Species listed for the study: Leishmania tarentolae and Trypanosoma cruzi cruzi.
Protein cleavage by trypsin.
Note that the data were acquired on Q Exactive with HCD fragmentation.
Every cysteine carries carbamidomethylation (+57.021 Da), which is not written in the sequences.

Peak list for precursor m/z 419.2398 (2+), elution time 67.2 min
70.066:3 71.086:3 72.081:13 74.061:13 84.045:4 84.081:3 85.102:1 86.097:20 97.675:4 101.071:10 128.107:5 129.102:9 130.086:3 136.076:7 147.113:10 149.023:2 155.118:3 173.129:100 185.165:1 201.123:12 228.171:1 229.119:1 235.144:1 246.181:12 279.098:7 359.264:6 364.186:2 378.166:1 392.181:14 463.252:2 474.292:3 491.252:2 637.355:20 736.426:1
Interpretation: TVYDIVK [0.99]
Mods: none
Theoretical neutral mass: 836.4644 Da
Explained intensity: 87%
Cleavages seen: 6 of 6
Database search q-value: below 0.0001
Observed mass: 836.465 Da
Order not fixed by the main ion series: none
Fragment ions:
  173.129 a2
  637.355 y5
  86.097 imm(L/I)
  392.181 internal YDI
  74.061 a1
  72.081 imm(V)
  246.181 y2
  201.123 b2
  147.113 y1
  129.102 y1-H2O
  279.098 internal YD
  136.076 imm(Y)
  359.264 y3
  84.081 imm(K-NH3)
  130.086 y1-NH3
  474.292 y4
  491.252 internal VYDI
  364.186 b3
  378.166 internal VYD
  736.426 y6
  228.171 y2-H2O
  229.119 internal DI